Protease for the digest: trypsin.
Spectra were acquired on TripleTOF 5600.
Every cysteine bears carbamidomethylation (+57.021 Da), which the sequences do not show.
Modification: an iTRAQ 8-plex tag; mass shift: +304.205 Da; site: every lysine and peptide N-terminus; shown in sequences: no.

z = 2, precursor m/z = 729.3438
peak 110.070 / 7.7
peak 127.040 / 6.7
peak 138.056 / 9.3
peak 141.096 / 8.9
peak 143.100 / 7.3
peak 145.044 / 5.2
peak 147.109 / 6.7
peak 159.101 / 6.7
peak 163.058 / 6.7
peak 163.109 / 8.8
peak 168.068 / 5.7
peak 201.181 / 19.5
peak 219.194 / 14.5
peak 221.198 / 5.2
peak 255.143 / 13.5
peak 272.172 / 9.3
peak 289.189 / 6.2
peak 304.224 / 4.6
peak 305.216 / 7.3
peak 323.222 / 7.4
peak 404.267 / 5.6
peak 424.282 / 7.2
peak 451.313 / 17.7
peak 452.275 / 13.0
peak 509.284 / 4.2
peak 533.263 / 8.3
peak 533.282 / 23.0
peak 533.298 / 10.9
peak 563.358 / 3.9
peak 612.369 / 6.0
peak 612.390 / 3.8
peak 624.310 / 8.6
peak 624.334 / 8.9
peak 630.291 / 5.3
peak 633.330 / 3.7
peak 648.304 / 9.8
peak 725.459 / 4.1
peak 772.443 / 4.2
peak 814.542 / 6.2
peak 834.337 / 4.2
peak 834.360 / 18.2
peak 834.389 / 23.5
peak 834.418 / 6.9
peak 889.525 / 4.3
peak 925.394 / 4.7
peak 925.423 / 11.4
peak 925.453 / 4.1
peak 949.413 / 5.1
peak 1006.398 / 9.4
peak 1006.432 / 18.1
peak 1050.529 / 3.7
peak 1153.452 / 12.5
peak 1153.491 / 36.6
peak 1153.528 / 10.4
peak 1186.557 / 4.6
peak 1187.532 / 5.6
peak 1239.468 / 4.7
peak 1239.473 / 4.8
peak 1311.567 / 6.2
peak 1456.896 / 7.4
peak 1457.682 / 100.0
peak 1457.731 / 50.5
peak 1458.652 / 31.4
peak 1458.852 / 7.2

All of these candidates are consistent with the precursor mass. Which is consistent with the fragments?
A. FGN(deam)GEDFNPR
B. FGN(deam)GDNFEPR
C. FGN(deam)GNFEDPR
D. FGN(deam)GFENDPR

A, peptide FGN(deam)GEDFNPR.

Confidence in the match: 0.99
Assignments:
255.143	y(2)-NH3
272.172	y(2)
305.216	whole tag
424.282	a(1)
452.275	b(1)
533.282	y(4)
624.334	b(3)
630.291	y(5)-H2O
648.304	y(5)
834.360	y(7)
925.423	b(6)
949.413	y(8)
1006.432	y(9)